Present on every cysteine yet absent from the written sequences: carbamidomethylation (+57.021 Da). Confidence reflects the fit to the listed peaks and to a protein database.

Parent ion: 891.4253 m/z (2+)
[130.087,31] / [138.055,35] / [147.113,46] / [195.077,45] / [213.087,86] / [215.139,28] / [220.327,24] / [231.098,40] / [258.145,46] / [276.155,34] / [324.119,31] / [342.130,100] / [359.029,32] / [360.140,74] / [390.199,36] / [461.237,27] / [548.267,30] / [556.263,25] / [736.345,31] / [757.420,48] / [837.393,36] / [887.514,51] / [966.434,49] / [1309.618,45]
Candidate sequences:
- ETEITNKETSTSANEK (almost certain)
Formula: C71H120N20O33
Monoisotopic mass: 1780.8327 Da
Intensity explained: 74%
Order not shown by the fragments: E1-T2, T5-K7, S10-T11
Matched peaks: 147.113 [y1], 276.155 [y2], 390.199 [y3], 461.237 [y4], 548.267 [y5], 736.345 [y7], 837.393 [y8], 966.434 [y9], 1309.618 [y12], 231.098 [b2], 360.140 [b3], 130.087 [y1-NH3], 258.145 [y2-H2O], 213.087 [b2-H2O], 342.130 [b3-H2O], 556.263 [b5-H2O], 215.139 [internal IT]

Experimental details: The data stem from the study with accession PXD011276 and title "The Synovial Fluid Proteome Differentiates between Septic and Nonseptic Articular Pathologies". Taxon: Equus caballus. Recorded for this sample: material: synovial fluid; health: healthy; collection: post mortem, abattoir; extract: ProteoMiner low-abundance protein enrichment, on-bead tryptic digest. Protein digestion was performed with trypsin. Instrument used: Q Exactive.